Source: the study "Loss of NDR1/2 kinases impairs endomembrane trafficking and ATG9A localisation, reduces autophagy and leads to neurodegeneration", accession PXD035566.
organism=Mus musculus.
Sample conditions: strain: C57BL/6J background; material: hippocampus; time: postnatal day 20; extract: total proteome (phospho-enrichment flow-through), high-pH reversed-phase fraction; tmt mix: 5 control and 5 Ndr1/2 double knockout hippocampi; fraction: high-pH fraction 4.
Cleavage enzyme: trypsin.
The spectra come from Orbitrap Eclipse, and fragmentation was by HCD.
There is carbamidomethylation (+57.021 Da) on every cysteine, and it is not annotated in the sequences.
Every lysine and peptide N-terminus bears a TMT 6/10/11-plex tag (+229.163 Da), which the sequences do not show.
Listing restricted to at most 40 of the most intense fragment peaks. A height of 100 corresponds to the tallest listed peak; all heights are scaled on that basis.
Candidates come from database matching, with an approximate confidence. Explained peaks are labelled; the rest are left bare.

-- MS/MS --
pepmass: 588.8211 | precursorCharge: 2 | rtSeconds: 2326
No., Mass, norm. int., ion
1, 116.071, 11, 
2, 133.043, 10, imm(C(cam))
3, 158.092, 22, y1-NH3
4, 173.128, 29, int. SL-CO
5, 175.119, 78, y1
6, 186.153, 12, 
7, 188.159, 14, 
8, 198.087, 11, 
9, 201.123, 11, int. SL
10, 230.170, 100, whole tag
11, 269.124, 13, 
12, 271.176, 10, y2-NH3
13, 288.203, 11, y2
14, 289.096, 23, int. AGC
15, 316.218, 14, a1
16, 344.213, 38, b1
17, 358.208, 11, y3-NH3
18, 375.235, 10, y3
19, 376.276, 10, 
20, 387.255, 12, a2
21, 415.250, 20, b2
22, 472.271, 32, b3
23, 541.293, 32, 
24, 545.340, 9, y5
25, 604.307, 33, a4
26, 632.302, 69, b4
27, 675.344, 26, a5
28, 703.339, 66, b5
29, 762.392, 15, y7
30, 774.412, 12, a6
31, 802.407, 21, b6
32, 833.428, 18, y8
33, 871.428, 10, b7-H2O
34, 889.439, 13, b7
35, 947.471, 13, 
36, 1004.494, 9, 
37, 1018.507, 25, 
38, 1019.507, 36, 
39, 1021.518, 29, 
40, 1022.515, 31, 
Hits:
1) NAGCAVSLR: almost certain, 99%
Elemental formula: C45[13C]4H86N15[15N]O15S
Calculated mass: 1175.6284 Da
Share of listed intensity explained: 75%
Bonds covered: 8 of 8
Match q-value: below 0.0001
Order taken from the database: none